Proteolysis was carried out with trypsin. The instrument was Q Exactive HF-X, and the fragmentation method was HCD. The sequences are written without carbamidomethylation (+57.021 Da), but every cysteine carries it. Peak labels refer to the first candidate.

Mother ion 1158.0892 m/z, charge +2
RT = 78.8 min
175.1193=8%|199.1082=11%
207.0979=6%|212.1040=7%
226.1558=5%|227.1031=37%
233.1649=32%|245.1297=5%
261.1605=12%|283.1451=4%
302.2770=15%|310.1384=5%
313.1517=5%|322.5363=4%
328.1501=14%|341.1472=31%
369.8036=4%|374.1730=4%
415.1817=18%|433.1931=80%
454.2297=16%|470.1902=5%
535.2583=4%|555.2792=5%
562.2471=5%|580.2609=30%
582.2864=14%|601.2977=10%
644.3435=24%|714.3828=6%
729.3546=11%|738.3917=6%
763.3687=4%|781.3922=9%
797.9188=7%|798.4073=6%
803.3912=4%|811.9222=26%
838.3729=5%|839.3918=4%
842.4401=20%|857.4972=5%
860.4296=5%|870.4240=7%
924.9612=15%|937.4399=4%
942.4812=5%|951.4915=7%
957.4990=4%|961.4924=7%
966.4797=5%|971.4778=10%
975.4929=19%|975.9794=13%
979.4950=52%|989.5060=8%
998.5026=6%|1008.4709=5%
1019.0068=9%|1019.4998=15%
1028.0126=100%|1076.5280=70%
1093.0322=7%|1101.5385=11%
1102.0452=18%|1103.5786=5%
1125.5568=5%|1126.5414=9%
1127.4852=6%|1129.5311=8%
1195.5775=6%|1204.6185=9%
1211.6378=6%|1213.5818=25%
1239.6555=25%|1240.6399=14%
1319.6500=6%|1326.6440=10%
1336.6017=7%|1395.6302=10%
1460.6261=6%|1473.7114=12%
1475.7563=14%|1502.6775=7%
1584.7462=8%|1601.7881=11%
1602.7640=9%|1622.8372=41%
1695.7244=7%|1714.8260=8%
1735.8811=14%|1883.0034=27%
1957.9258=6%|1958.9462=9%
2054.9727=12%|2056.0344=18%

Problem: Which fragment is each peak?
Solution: 199.1082 (PE-CO internal), 207.0979 (y_2), 212.1040 (PGG internal), 226.1558 (PK internal), 227.1031 (PE internal), 233.1649 (a_2), 245.1297 (FP internal), 261.1605 (b_2), 310.1384 (PET-H2O internal), 328.1501 (PET internal), 341.1472 (PGGE internal), 374.1730 (FPE internal), 415.1817 (y_4-H2O), 433.1931 (y_4), 454.2297 (PGGEI internal), 562.2471 (y_5-H2O), 580.2609 (y_5), 582.2864 (PGGEIQ internal), 601.2977 (b_6), 644.3435 (PKDGVF internal), 714.3828 (b_7), 842.4401 (b_8), 979.4950 (y_18²⁺), 989.5060 (b_9), 1019.0068 (y_19-H2O²⁺), 1019.4998 (y_19-NH3²⁺), 1028.0126 (y_19²⁺), 1076.5280 (y_10), 1093.0322 (y_20-NH3²⁺), 1101.5385 (y_20²⁺), 1102.0452 (y_20²⁺+i), 1195.5775 (y_11-H2O), 1213.5818 (y_11), 1239.6555 (b_11), 1584.7462 (y_14-NH3), 1601.7881 (y_14), 1883.0034 (b_17)

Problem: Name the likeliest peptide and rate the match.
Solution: IFPGGEIQFLHPKDGVFPETS
Probability correct: 0.99

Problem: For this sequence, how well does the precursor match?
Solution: The calculated m/z comes out at 1158.0890, for an error of +0.2 ppm.

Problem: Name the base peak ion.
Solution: m/z 1028.0126, ion y_19²⁺, the last 19 residues (PGGEIQFLHPKDGVFPETS), charge 2+.

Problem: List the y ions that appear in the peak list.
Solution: y2, y4, y5, y10, y11, y14, y18, y19 and y20.

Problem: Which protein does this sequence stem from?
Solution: Photosystem I reaction center subunit II (psaD, D1J785), residues 86 to 106.